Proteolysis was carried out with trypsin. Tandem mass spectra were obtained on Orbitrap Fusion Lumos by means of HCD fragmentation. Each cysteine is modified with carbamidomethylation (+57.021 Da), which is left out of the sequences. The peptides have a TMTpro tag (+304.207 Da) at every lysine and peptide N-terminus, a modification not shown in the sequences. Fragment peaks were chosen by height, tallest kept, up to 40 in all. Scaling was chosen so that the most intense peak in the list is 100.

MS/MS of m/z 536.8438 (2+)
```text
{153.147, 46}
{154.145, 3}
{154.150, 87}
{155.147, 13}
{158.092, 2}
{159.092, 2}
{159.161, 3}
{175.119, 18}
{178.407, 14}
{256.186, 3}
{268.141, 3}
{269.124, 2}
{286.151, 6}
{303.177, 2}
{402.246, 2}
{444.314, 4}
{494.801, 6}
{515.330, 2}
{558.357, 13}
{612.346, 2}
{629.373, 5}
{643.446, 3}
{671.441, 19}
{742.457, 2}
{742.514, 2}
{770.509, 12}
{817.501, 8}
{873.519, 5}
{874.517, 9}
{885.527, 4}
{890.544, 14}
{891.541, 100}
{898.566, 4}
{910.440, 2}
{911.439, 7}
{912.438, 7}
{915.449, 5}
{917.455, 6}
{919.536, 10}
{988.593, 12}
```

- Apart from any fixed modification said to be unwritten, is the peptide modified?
  No, there is none to report.

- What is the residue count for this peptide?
  8 residues.

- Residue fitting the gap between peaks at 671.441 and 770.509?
  Subtraction gives 99.068, which matches the residue mass of valine (V) (99.068).

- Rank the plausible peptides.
  VGPLVAGR (0.95)

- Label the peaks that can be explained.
  158.09 y1-NH3+
175.12 y1+
286.15 y3-NH3+
303.18 y3+
402.25 y4+
515.33 y5+
558.36 b3+
643.45 a4+
671.44 b4+
742.51 a5+
770.51 b5+
898.57 b7+

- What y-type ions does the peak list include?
  y1, y3, y4 and y5.

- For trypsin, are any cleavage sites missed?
  None present.